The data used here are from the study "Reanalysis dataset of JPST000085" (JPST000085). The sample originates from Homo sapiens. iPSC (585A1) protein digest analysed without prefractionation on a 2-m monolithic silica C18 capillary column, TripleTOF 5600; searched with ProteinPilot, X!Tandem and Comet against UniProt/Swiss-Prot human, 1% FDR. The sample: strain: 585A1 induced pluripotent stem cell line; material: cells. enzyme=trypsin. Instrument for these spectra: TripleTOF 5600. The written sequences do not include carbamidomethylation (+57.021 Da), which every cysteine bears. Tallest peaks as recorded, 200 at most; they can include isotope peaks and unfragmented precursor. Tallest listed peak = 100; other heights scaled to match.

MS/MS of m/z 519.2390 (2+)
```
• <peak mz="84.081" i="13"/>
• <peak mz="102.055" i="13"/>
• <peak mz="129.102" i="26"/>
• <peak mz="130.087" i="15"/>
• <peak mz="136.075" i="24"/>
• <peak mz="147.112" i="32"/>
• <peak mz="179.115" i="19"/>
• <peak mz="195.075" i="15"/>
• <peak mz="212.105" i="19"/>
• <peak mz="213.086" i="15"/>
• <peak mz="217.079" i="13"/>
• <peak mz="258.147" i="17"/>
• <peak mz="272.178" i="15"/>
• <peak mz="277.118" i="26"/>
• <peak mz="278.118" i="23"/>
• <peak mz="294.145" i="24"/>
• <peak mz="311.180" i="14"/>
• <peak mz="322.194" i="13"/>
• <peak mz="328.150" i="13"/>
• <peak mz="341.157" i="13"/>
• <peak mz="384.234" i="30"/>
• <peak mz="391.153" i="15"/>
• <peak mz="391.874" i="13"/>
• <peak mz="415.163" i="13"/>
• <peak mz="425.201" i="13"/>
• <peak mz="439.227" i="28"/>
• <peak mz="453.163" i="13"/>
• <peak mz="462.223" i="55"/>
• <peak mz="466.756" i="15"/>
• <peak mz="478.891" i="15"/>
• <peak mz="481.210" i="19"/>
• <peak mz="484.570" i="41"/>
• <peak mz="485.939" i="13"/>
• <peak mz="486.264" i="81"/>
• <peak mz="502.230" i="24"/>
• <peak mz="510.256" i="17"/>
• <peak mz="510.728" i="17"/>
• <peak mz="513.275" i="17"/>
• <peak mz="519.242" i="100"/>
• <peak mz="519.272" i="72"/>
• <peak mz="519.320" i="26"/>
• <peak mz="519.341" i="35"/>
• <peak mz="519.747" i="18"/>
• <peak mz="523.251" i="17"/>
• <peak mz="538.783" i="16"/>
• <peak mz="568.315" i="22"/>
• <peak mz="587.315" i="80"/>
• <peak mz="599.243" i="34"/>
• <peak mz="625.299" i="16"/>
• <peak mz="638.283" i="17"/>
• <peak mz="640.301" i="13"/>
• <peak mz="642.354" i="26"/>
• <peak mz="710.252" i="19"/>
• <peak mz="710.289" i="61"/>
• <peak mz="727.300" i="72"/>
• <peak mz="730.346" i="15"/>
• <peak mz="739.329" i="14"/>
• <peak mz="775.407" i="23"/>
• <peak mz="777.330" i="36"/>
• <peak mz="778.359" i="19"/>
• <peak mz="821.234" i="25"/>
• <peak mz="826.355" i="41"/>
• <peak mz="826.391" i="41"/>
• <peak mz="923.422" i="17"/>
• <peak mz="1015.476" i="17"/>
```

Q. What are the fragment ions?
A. 147.112 is y1+, 599.243 is y4+, 727.300 is y5+, 826.391 is y6+, 923.422 is y7+, 462.223 is y7++, 212.105 is b2+, 439.227 is b4+, 129.102 is y1-H2O+, 130.087 is y1-NH3+, 258.147 is y2-H2O+, 710.289 is y5-NH3+, 195.075 is b2-NH3+, 294.145 is b3-NH3+, 510.728 is precursor-NH3++, 84.081 is immonium K-NH3, 102.055 is immonium E, 136.075 is immonium Y

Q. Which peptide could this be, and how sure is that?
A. NPVQCYEK - near certain, 99%

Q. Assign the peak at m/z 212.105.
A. It is b2+ at m/z 212.105: the first 2 residues (NP), charge 1+.

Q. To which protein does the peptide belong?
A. THO complex subunit 1 (THOC1, Q96FV9), residues 247 to 254.

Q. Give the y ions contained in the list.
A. y1, y4, y5, y6 and y7.

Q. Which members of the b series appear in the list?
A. b2 and b4.